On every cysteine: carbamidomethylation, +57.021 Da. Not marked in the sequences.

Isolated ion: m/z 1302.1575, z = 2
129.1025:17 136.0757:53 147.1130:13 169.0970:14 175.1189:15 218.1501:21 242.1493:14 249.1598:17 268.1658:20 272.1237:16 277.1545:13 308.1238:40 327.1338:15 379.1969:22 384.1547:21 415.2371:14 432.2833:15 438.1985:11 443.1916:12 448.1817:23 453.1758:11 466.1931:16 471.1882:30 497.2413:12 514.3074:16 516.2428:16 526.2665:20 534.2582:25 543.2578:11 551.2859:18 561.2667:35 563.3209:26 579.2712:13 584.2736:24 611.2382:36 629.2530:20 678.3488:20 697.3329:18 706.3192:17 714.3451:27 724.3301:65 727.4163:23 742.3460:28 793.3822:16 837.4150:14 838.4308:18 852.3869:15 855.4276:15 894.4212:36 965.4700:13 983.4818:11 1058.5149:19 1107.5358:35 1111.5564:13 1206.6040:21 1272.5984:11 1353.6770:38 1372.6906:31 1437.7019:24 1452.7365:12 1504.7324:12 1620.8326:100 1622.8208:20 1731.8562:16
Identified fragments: y1+ +K 147.1130; y2+ +A 218.1501; y4+ +TI 432.2833; y5+ +M 563.3209; y6+ +D 678.3488; y7+ +D 793.3822; y8+ +T 894.4212; y10+ +NV 1107.5358; y11+ +V 1206.6040; y12+ +F 1353.6770; y13+ +V 1452.7365; y15+ +PA 1620.8326; b6+ 579.2712; b7+ +Y 742.3460; b8+ +I 855.4276; b9+ +Q 983.4818; y1-H2O+ 129.1025; y16-NH3+ 1731.8562; b6-H2O+ 561.2667; b7-H2O+ 724.3301; b8-H2O+ 837.4150; b9-H2O+ 965.4700; a6+ 551.2859; a7+ 714.3451; int. PA 169.0970; int. IQ 242.1493; int. YI-CO 249.1598; int. PAV 268.1658; int. YI 277.1545; int. SGY 308.1238; int. YY 327.1338; int. GYY 384.1547; int. PAVF 415.2371; int. SGYY 471.1882; int. GYYI 497.2413; Y immonium 136.0757
Candidate sequences:
- IGTSGYYIQPAVFVNVTDDMTIAK (confidence 0.99)
PTMs: none | Calculated monoisotopic mass: 2602.2989 Da | Mass error: +0.6 ppm | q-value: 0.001 | Protein: Aldehyde dehydrogenase, cytosolic 1-like (LOC118268489, A0A9R0D3K2) | Protein positions: 361-384 | Taxon: Spodoptera frugiperda | Neutral mass: 2602.300 Da

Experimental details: The study covers Spodoptera frugiperda and Trichoplusia ni. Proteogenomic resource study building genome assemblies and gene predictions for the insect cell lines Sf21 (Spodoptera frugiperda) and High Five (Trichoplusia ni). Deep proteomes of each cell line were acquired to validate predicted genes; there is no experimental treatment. Sample details: strain: Sf21; material: cells; extract: tryptic peptides, high pH reversed-phase prefractionated; method: MaxQuant Andromeda peak list, HCD FTMS. For digestion, trypsin was used. Charge deconvolution was applied to those fragments whose charge was readable.